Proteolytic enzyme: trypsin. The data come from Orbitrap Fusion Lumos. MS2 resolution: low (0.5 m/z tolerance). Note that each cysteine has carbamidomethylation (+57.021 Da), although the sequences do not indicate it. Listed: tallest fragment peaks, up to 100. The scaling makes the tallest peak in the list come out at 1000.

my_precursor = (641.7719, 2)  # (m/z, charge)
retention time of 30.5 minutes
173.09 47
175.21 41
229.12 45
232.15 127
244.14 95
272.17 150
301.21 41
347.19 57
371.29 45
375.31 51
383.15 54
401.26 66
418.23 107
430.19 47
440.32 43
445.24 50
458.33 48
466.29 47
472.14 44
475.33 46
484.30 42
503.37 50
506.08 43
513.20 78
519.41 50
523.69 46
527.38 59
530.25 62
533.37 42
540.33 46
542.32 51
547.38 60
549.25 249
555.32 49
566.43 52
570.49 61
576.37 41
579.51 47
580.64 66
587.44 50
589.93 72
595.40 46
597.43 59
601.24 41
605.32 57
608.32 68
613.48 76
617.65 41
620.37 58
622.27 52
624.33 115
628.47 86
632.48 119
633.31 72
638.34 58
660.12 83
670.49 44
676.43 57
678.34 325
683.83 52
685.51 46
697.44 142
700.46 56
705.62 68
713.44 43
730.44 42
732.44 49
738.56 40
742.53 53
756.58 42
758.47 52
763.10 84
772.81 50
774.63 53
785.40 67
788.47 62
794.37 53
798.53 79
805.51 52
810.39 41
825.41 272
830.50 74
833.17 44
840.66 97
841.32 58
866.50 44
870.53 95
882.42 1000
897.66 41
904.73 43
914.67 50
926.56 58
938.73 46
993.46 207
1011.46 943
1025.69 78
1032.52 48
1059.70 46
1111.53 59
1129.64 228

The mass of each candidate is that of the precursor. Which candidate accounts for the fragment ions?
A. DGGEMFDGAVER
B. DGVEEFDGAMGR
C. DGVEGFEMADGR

Answer: C

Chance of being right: 99%
Explained peaks:
- b2, 173.09
- y1, 175.21
- y2, 232.15
- a3, 244.14
- b3, 272.17
- y3, 347.19
- b4-H2O, 383.15
- y4, 418.23
- a5, 430.19
- y5, 549.25
- b6, 605.32
- y6, 678.34
- y7, 825.41
- y8, 882.42
- y9-H2O, 993.46
- y9, 1011.46